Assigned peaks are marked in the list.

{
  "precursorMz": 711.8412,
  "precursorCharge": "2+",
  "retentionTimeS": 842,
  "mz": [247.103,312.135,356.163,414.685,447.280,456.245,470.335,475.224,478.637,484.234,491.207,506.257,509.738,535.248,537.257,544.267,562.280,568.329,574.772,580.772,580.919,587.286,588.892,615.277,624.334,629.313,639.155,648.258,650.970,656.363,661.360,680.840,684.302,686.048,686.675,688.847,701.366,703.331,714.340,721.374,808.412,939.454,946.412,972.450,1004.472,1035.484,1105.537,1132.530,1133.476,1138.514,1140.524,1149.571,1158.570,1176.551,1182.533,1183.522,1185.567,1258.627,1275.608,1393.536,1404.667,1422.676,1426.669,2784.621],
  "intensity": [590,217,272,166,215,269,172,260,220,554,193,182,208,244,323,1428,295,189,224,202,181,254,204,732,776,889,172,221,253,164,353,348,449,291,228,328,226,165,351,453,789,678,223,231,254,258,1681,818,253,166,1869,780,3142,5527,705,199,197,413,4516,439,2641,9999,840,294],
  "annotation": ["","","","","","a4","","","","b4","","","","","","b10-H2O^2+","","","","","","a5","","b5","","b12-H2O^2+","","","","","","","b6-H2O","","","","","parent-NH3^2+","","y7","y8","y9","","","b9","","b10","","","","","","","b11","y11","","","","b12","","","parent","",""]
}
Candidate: [Delta:H(2)C(2)]-LTDQMSKSSTAVE
Confidence: 85%
Competing matches: none of these 15%
Mods: an acetaldehyde adduct on the N-terminus; Calculated mass: 1421.6708 Da; Precursor mass error: -2.1 ppm; Intensity explained: 58%; Backbone bonds with an ion: 8 of 12; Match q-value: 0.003; Precursor neutral mass: 1421.668 Da

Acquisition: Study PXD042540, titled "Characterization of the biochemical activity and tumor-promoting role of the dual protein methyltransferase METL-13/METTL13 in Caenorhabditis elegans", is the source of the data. Sample species: Caenorhabditis elegans. For digestion, Glu-C was used.